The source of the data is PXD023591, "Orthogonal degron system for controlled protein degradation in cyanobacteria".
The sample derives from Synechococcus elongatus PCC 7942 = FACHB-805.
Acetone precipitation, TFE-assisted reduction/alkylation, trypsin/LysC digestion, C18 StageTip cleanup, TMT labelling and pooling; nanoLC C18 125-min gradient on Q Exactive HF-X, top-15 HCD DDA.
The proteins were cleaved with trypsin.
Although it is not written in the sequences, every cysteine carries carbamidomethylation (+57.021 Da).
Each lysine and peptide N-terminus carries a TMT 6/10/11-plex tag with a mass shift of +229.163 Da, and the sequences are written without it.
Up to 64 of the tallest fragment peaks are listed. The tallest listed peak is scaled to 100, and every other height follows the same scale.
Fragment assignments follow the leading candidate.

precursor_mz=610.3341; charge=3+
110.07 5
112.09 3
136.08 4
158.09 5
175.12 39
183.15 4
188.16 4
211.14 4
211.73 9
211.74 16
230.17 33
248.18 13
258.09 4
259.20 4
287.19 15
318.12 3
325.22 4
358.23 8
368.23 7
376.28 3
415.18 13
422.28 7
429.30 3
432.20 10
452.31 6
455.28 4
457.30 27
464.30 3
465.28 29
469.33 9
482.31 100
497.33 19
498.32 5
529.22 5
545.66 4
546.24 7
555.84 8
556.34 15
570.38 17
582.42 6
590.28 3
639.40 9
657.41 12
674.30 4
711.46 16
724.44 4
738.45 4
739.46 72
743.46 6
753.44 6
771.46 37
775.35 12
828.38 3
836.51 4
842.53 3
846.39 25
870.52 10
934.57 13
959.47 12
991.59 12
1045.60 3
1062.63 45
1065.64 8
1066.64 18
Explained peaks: 112.09 [immonium R-NH3] | 158.09 [y1-NH3] | 175.12 [y1] | 230.17 [tag ion] | 259.20 [a1] | 287.19 [b1] | 318.12 [y2-NH3] | 358.23 [b2] | 415.18 [y3-NH3] | 429.30 [a3] | 432.20 [y3] | 457.30 [b3] | 529.22 [y4-NH3] | 546.24 [y4] | 570.38 [b4] | 639.40 [b5-H2O] | 657.41 [b5] | 674.30 [y5] | 743.46 [a6] | 753.44 [b6-H2O] | 771.46 [b6] | 775.35 [y6] | 828.38 [y7-H2O] | 842.53 [a7] | 846.39 [y7] | 870.52 [b7] | 959.47 [y8]
Match: GAVLSNVIATQNPCR - confident, 99%
Formula: C74[13C]4H134N23[15N]O24S
Calculated monoisotopic mass: 1827.9828 Da
Mass error: -1.3 ppm
Backbone bonds with an ion: 13 of 14
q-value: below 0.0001
Protein match: Putative OxPP cycle protein OpcA (opcA, Q54709)
Organism: Synechococcus elongatus
Neutral mass: 1827.980 Da
Order taken from the database: P13-C14
Apparently also in the isolation window: GPILEPPIR (2+), giving 482.31 [y4] | 497.33 [b3] | 724.44 [y6] | 739.46 [b5] | 836.51 [b6] | 934.57 [y8]